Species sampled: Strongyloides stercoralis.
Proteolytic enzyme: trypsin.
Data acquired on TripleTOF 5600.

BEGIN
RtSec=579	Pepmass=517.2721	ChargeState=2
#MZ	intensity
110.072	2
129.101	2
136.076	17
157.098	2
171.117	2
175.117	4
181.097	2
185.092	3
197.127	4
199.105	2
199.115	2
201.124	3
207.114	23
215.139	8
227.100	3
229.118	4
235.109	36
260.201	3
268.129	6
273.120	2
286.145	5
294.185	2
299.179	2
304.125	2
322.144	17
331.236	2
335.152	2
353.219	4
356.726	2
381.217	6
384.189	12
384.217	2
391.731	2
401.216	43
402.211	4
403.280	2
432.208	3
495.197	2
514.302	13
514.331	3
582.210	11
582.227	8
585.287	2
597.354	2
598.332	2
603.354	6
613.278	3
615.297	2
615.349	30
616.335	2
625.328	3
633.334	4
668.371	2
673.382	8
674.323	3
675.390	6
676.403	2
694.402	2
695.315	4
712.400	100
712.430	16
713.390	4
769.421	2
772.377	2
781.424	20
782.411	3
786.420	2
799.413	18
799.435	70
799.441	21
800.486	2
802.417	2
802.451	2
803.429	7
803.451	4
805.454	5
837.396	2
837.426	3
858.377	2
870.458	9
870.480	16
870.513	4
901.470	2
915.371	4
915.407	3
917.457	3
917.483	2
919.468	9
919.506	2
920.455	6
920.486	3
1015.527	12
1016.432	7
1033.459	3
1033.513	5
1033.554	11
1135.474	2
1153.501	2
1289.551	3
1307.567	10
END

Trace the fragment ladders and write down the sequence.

The 2+ precursor at m/z 517.2721 corresponds to a neutral mass of 1032.530 Da.

y ladder (C-terminus first), start = water + proton (19.018):
y1 175.117: +156.099 = R
y3 401.216: +226.099 = maybe E + P; order not shown
y4 514.302: +113.086 = L/I
y5 615.349: +101.047 = T
y6 712.400: +97.051 = P
y7 799.435: +87.035 = S
y8 870.458: +71.023 = A
Spacing between the final y ion and MH+: 163.08 = Y

b ladder from the N-terminus, baseline proton = 1.007:
b2 235.109: +234.102 = maybe A + Y, or F + S, or H + P; order not shown
b3 322.144: +87.035 = S
b 633.334: +311.190 = residues left unassigned
Step from the last b ion to MH+ less water: 382.19 = residues left unassigned

Putting the steps together: YASPTL[226.099]R. This is not a full sequence. Leu and Ile weigh the same, so both are written L.

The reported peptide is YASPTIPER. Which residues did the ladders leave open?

Gap 226.099 -> PE (226.095)
Peptide mass: 1032.524 Da (calculated).

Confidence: 99%
Fragment assignments: 175.117 [y(1)] | 401.216 [y(3)] | 514.302 [y(4)] | 615.349 [y(5)] | 712.400 [y(6)] | 799.435 [y(7)] | 870.458 [y(8)] | 235.109 [b(2)] | 322.144 [b(3)] | 633.334 [b(6)] | 384.189 [y(3)-NH3] | 598.332 [y(5)-NH3] | 299.179 [y(5)-H2O²⁺] | 694.402 [y(6)-H2O] | 781.424 [y(7)-H2O] | 782.411 [y(7)-NH3] | 304.125 [b(3)-H2O] | 207.114 [a(2)] | 157.098 [internal-SP-CO] | 185.092 [internal-SP] | 215.139 [internal-TI] | 136.076 [immonium Y]